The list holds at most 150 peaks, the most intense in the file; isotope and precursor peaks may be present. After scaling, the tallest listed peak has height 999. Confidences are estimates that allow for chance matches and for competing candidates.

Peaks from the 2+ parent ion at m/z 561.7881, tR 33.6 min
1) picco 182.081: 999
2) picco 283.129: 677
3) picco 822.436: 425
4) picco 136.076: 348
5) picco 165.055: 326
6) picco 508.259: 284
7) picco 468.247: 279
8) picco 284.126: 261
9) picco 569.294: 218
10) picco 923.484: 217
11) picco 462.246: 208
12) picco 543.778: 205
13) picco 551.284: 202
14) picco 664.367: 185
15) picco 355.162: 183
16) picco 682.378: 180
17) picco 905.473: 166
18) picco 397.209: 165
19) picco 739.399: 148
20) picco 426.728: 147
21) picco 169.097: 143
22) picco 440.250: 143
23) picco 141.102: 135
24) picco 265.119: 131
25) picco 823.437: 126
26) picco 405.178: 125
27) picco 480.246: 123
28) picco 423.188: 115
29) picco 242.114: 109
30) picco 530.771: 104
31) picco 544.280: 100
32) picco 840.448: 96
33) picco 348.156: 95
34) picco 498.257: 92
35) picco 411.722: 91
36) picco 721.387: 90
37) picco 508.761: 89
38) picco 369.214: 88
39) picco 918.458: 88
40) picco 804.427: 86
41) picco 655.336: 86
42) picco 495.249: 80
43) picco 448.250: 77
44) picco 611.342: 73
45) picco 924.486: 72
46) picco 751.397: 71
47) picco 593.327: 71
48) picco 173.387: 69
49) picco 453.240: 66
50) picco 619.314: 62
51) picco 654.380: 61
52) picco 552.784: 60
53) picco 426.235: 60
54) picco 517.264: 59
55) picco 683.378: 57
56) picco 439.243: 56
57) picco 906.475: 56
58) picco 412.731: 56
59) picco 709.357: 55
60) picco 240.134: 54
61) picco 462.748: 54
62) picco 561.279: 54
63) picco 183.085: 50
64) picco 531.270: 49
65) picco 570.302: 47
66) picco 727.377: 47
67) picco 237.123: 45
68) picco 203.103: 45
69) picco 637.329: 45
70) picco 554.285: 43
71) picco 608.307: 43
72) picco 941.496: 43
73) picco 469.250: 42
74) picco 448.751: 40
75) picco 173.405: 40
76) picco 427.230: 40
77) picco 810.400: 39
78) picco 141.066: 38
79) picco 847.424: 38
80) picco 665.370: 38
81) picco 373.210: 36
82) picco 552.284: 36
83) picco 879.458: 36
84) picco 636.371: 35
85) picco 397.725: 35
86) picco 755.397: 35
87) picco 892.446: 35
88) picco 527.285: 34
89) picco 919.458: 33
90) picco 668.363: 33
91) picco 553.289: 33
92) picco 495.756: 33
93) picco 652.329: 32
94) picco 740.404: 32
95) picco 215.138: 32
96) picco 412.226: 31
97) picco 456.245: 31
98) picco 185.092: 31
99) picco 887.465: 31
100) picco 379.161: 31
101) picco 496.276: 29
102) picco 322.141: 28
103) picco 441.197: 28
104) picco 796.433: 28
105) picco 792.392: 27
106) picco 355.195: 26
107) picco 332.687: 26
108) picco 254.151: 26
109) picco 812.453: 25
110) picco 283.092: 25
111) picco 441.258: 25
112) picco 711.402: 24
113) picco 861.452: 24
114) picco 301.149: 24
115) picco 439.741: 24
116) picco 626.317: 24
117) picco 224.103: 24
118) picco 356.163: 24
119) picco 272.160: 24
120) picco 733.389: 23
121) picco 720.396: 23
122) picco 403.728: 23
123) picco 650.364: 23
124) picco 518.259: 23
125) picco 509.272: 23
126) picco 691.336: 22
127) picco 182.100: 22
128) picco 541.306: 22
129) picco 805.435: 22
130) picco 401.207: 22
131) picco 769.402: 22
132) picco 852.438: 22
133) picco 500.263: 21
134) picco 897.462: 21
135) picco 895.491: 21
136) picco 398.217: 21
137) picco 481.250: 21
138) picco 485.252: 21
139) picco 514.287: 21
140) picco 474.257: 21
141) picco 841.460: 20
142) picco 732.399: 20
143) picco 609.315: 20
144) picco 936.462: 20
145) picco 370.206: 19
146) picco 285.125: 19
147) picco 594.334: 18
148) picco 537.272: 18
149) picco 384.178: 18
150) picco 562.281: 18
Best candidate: APADITIGTTY
Confidence: 98%
Alternatives: -
Modifications: none; Backbone bonds with an ion: 9 of 10; Protein: Leucine-specific-binding protein (livK, A0A0D8FQH3); Position in protein: 39-49; Organism: Ferrimicrobium acidiphilum; Precursor neutral mass: 1121.562 Da; Cleavage: one end was not made by the enzyme; Residues whose order the peaks leave open: A1-P2
Peak labels:
imm. Y: 136.076
a2: 141.102
b2: 169.097
y1: 182.081
y1 isotope: 183.085
internal TT-H2O: 185.092
internal TT: 203.103
internal IT: 215.138
b3: 240.134
internal TIG-H2O: 254.151
y2-H2O: 265.119
internal TIG: 272.160
y2: 283.129
internal PAD: 284.126
b4: 355.162
b4 isotope: 356.163
internal TIGT: 373.210
y3: 384.178
internal PADI: 397.209
internal ADIT: 401.207
y4-H2O: 423.188
a5: 440.250
y4: 441.197
a5 isotope: 441.258
b5: 468.247
b5 isotope: 469.250
internal PADIT: 498.257
b6-H2O: 551.284
b6-H2O isotope: 552.284
prec-H2O++: 552.784
prec-H2O++ isotope: 553.289
y5: 554.285
b6: 569.294
b6 isotope: 570.302
internal PADITI: 611.342
a7: 654.380
y6: 655.336
b7-H2O: 664.367
b7-H2O isotope: 665.370
b7: 682.378
b7 isotope: 683.378
a8: 711.402
b8-H2O: 721.387
b8: 739.399
b8 isotope: 740.404
a9: 812.453
b9-H2O: 822.436
b9-H2O isotope: 823.437
b9: 840.448
b10-H2O: 923.484
b10-H2O isotope: 924.486
y9-H2O: 936.462
b10: 941.496

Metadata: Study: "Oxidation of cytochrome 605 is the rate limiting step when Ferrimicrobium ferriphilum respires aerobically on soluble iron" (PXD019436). Sample from Ferrimicrobium acidiphilum DSM 19497. Experimental condition: run type: fraction series; strain: DSM 19497; material: cells; fraction: basic reverse phase fraction 06. Protease for the digest: trypsin. How were the spectra acquired? On Orbitrap Fusion, using HCD.